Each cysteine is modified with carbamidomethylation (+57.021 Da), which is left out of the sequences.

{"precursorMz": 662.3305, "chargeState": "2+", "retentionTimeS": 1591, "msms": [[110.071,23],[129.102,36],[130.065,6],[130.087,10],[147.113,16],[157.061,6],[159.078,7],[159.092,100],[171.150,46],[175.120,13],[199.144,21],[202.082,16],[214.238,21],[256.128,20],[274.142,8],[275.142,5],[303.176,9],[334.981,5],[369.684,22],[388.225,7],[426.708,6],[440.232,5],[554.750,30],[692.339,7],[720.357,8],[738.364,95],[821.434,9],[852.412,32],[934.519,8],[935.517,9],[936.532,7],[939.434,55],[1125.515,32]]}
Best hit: VVWSNPSNHGAR
Confidence: 99%
Molecular formula: C57H86N20O17; Matched intensity: 73%; Backbone bonds with an ion: 7 of 11; Neutral mass: 1322.646 Da; Order taken from the database: P6-N8, G10-A11
Fragment ions: 110.071 imm H | 159.092 imm W | 171.150 a2 | 175.120 y1 | 199.144 b2 | 202.082 int(SN) | 303.176 y3 | 369.684 y7^2 | 426.708 y8^2 | 440.232 y4 | 554.750 y10-17^2 | 720.357 y7-18 | 738.364 y7 | 852.412 y8 | 939.434 y9 | 1125.515 y10

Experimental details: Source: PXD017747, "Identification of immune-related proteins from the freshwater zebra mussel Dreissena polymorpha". The sample is from Dreissena polymorpha. Peptides were produced with trypsin as the protease. Instrument for these spectra: Q Exactive HF.